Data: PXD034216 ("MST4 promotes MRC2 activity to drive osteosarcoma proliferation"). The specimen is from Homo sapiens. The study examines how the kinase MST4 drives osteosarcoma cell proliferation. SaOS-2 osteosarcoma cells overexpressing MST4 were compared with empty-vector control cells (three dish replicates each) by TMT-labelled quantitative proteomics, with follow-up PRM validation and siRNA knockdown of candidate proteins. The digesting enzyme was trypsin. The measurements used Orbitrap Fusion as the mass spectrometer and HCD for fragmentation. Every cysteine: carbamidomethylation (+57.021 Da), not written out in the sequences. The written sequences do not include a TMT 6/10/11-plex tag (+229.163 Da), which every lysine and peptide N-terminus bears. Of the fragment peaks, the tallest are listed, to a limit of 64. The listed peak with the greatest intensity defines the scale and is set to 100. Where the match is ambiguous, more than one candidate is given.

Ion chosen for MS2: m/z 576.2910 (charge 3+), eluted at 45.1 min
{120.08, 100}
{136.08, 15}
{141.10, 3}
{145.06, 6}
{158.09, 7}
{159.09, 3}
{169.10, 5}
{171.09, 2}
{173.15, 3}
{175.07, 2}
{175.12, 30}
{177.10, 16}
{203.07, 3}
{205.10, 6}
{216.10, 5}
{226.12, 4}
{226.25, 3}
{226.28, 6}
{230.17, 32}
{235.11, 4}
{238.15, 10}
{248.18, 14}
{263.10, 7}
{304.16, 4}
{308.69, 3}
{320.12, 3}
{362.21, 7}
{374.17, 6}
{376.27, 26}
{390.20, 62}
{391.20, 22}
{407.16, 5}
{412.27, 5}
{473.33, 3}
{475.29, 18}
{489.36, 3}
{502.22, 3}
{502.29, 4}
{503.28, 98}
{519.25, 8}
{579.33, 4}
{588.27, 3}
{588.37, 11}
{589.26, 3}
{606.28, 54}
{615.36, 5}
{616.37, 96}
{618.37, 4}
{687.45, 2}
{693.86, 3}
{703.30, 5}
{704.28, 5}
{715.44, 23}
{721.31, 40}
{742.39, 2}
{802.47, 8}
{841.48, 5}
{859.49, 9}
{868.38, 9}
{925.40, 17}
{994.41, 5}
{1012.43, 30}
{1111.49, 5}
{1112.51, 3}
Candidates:
* CLLVSGFDSQSER (confidence 99%)
Calculated mass: 1725.8559 Da | Precursor mass error: -2.7 ppm | Explained intensity: 84% | Backbone bonds with an ion: 12 of 12 | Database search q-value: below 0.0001 | Precursor neutral mass: 1725.851 Da | Order not shown by the fragments: none
What each peak is:
120.08: Imm-F
145.06: int SG
158.09: y1-NH3
175.07: int DS-CO
175.12: y1
177.10: int GF-CO
203.07: int DS
205.10: int GF
216.10: int SQ
230.17: intact tag
235.11: int FD-CO
263.10: int FD
304.16: y2
320.12: int GFD
362.21: a1
374.17: y3-NH3
390.20: b1
391.20: y3
407.16: int SGFD
475.29: a2
502.22: y4-NH3
503.28: b2
519.25: y4
588.27: y5-H2O
588.37: a3
606.28: y5
616.37: b3
703.30: y6-H2O
704.28: y6-NH3
715.44: b4
721.31: y6
802.47: b5
841.48: b6-H2O
859.49: b6
868.38: y7
925.40: y8
1012.43: y9